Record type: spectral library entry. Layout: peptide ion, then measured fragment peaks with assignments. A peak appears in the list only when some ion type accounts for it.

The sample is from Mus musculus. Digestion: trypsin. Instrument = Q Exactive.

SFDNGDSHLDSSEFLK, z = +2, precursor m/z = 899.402
890.881(10000) (p-NH3(2+))
207.112(5702) (a2)
147.113(5004) (y1)
782.349(4874) (y14(2+))
825.401(4788) (y7)
724.829(4372) (y13(2+))
260.197(3908) (y2)
938.482(3804) (y8)
890.384(3605) (p-H2O(2+))
710.377(3273) (y6)
129.102(3098) (y1-H2O)
1075.538(3063) (y9)
1163.569(2909) (y10+i)
1162.572(2821) (y10)
1538.596(2764) (b14)
860.325(2597) (b8)
817.348(2524) (b15-H2O(2+))
235.107(2506) (b2)
773.840(2255) (y14-NH3(2+))
1334.612(2181) (y12)
1391.525(2132) (b13)
1651.698(2129) (b15)
130.086(1930) (y1-NH3)
407.263(1695) (y3)
581.787(1641) (y10(2+))
973.391(1635) (b9)
1088.420(1598) (b10)
1277.590(1478) (y11)
687.270(1321) (b13-H2O(2+))
1563.717(1280) (y14)
350.134(1220) (b3)
619.200(1126) (b6-NH3)
760.804(1106) (b14-H2O(2+))
536.302(904) (y4)
Reliability: 0.99